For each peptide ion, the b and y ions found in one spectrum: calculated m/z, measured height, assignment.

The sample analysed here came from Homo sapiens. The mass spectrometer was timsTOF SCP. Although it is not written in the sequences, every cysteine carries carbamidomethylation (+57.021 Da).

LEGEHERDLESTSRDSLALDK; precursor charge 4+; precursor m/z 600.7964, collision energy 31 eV
243.134 : 54 "b2" / 262.140 : 86 "y2" / 300.155 : 62 "b3" / 375.224 : 93 "y3" / 426.204 : 90 "b7++" /
446.261 : 71 "y4" / 483.717 : 100 "b8++" / 540.259 : 97 "b9++" / 596.812 : 60 "y11++" / 604.781 : 21 "b10++" /
695.299 : 89 "b6" / 761.404 : 62 "y7" / 853.439 : 59 "y15++" / 921.417 : 99 "b16++" / 977.959 : 61 "b17++" /
1013.477 : 91 "b18++" / 1192.617 : 52 "y11"

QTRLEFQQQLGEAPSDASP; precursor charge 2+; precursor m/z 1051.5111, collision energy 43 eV
499.299 : 46 "b4" / 573.251 : 50 "y6" / 628.341 : 90 "b5" / 644.289 : 87 "y7" / 830.353 : 48 "y9" /
903.468 : 100 "b7" / 1031.527 : 43 "b8" / 1071.495 : 36 "y11" / 1199.554 : 90 "y12" / 1272.670 : 34 "b10" /
1529.771 : 62 "b13"

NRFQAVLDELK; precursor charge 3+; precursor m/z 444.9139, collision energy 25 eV
260.197 : 100 "y2" / 271.151 : 89 "b2" / 389.239 : 66 "y3" / 504.266 : 63 "y4" / 546.278 : 97 "b4" /
617.315 : 66 "b5" / 617.350 : 64 "y5" / 716.384 : 86 "b6" / 716.419 : 39 "y6" / 787.456 : 17 "y7"

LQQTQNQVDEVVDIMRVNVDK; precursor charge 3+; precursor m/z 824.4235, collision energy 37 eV
242.150 : 45 "b2" / 262.140 : 62 "y2" / 370.208 : 23 "b3" / 471.256 : 31 "b4" / 475.251 : 32 "y4" /
487.776 : 10 "y8++" / 545.290 : 32 "y9++" / 594.824 : 51 "y10++" / 599.315 : 45 "b5" / 713.358 : 30 "b6" /
730.421 : 30 "y6" / 766.393 : 75 "y13++" / 815.927 : 50 "y14++" / 879.956 : 41 "y15++" / 936.978 : 35 "y16++" /
940.485 : 23 "b8" / 1001.007 : 100 "y17++" / 1051.531 : 53 "y18++" / 1115.560 : 48 "y19++"